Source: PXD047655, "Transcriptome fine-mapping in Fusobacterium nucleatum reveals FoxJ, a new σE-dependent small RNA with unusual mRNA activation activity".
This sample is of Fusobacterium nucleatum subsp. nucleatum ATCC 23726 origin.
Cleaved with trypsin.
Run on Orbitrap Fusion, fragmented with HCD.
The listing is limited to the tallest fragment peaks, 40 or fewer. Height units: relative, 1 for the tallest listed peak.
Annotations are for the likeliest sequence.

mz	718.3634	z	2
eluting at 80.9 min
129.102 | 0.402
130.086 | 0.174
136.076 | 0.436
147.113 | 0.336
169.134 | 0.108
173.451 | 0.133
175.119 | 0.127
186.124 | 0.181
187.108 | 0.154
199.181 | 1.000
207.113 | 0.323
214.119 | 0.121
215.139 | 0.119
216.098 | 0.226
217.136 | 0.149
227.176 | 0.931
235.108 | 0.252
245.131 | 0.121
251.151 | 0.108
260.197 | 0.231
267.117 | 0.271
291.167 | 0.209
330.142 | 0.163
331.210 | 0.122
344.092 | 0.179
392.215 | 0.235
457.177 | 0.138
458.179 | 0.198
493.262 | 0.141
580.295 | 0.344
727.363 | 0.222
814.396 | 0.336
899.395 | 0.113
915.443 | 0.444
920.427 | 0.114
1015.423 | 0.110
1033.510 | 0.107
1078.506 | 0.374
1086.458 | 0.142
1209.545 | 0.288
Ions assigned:
* 147.11 = y1
* 291.17 = y3
* 392.22 = y4
* 493.26 = y5
* 580.30 = y6
* 727.36 = y7
* 814.40 = y8
* 915.44 = y9
* 1078.51 = y10
* 1209.55 = y11
* 227.18 = b2
* 129.10 = y1-18
* 130.09 = y1-17
* 186.12 = y2-18
* 187.11 = y2-17
* 199.18 = a2
* 207.11 = SF-28 internal
* 217.14 = LM-28 internal
* 235.11 = SF internal
* 245.13 = LM internal
* 136.08 = Y immonium
ID: ILMYTSFSTTSGK, high, 99%
Modifications: none; Mass error: +4.0 ppm; Matched intensity: 71%; Backbone bonds with an ion: 10 of 12; Source protein: Periplasmic binding protein (hmuT, D5RA77); Location: 175-187